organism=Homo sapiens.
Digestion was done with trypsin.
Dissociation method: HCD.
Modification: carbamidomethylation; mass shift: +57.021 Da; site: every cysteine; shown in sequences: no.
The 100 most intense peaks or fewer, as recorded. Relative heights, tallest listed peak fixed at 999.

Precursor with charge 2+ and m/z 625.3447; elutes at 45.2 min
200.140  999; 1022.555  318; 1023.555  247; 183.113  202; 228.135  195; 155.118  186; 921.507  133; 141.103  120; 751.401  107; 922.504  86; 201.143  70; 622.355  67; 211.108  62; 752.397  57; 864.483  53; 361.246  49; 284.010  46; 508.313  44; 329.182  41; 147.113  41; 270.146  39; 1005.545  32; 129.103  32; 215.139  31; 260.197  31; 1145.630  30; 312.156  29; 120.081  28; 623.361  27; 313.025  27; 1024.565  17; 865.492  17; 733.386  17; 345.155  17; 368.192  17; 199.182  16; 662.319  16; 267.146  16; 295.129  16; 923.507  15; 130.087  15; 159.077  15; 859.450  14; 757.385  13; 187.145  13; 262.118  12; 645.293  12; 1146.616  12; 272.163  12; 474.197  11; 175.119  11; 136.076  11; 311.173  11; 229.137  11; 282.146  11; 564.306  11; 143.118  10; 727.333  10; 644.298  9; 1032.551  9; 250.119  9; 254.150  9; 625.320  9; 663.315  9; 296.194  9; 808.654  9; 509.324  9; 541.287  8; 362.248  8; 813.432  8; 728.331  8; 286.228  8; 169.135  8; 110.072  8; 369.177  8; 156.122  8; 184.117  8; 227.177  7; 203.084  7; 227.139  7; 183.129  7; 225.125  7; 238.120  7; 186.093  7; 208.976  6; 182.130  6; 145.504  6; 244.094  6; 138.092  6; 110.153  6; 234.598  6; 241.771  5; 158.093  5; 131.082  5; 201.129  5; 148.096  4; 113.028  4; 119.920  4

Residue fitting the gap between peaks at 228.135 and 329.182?
The peaks are 101.047 apart, matching threonine (T) with residue mass 101.048.

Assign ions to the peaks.
147.113 (y1) | 260.197 (y2) | 361.246 (y3) | 508.313 (y4) | 622.355 (y5) | 751.401 (y6) | 864.483 (y7) | 921.507 (y8) | 1022.555 (y9) | 228.135 (b2) | 329.182 (b3) | 129.103 (y1-H2O) | 130.087 (y1-NH3) | 733.386 (y6-H2O) | 211.108 (b2-NH3) | 311.173 (b3-H2O) | 312.156 (b3-NH3) | 368.192 (b4-H2O) | 369.177 (b4-NH3) | 200.140 (a2) | 131.082 (internal-TG-CO) | 159.077 (internal-TG) | 187.145 (internal-IT-CO) | 215.139 (internal-IT) | 244.094 (internal-EN) | 254.150 (internal-ITG-H2O) | 262.118 (internal-NF) | 272.163 (internal-ITG) | 120.081 (Imm-F) | 201.143 (a2 M+1) | 229.137 (b2 M+1) | 362.248 (y3 M+1) | 623.361 (y5 M+1) | 865.492 (y7 M+1) | 922.504 (y8 M+1) | 923.507 (y8 M+2) | 1023.555 (y9 M+1) | 1024.565 (y9 M+2)

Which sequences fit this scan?
NITGLENFTLK, probability 99%

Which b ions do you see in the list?
b2 and b3.